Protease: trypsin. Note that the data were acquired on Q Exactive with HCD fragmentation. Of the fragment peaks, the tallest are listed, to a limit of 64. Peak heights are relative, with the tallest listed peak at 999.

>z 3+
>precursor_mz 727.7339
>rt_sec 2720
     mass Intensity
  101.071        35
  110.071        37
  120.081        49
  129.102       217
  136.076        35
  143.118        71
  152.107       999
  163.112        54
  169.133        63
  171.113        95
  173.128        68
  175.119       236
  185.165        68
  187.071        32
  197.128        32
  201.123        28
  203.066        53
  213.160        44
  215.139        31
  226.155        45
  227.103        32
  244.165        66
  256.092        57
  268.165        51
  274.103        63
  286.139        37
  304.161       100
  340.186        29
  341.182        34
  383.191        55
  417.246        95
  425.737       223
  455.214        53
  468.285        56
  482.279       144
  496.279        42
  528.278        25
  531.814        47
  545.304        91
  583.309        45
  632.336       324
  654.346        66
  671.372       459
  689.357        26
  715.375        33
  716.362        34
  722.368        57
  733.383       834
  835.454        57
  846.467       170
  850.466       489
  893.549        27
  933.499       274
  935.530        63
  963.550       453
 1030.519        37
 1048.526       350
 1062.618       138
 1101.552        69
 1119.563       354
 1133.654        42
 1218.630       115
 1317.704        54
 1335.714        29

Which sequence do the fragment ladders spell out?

The precursor m/z of 727.7339 at charge 3+ translates to a neutral mass of 2180.180 Da.

y series | from C-terminus | start H2O + H+ (19.018):
y1 175.119: +156.101 = R
y2 304.161: +129.042 = E
y3 417.246: +113.085 = L/I
y4 545.304: +128.058 = Q
y5 632.336: +87.032 = S
y6 733.383: +101.047 = T
y7 846.467: +113.084 = L/I
y8 933.499: +87.032 = S
y9 1048.526: +115.027 = D
y10 1119.563: +71.037 = A
y11 1218.630: +99.067 = V
Delta mass, final y ion to intact peptide (MH+): 962.56 = an open gap

b series, reading in from the N-terminus, initial value a proton (1.007):
b2 226.155: +225.148 = a gap consistent with K + P
b4 468.285: +242.130 = a gap consistent with E + L/I, or K + N
b5 583.309: +115.024 = D
b6 654.346: +71.037 = A
b? 850.466: +196.120 = a gap consistent with P + V
b? 963.550: +113.084 = L/I
b? 1062.618: +99.068 = V
b? 1133.654: +71.036 = A
b? 1335.714: +202.060 = a gap consistent with A + M, or D + S

Sequence with mass gaps: <225.148><242.130>DA<196.120>LVADSLTSQLER. I and L are not distinguished.

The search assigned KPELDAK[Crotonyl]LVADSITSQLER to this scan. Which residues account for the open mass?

225.148 = KP (calculated 225.148)
242.130 = EL (calculated 242.127)
196.120 = K[Crotonyl] (calculated 196.121)
Peptide mass: 2180.169 Da (calculated).

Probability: 99%
Interpreted peaks:
101.071,immonium Q
143.118,internal VA-CO
171.113,internal VA
173.128,internal SI-CO
175.119,y1
185.165,internal LV-CO
187.071,internal DA
197.128,internal IT-H2O
201.123,internal SI
203.066,internal DS
213.160,internal LV
215.139,internal IT
226.155,b2
227.103,internal PE
256.092,internal ADS-H2O
268.165,internal AK[Crotonyl]
274.103,internal ADS
286.139,internal VAD
304.161,y2
340.186,internal PEL
383.191,internal DAK[Crotonyl]
417.246,y3
425.737,b7^2+
455.214,internal PELD
468.285,b4
482.279,b8^2+
496.279,internal LDAK[Crotonyl]
528.278,y4-NH3
531.814,b9^2+
545.304,y4
583.309,b5
632.336,y5
654.346,b6
715.375,y6-H2O
716.362,y6-NH3
722.368,internal PELDAK[Crotonyl]
733.383,y6
846.467,y7
850.466,b7
933.499,y8
963.550,b8
1030.519,y9-H2O
1048.526,y9
1062.618,b9
1101.552,y10-H2O
1119.563,y10
1133.654,b10
1218.630,y11
1317.704,b12-H2O
1335.714,b12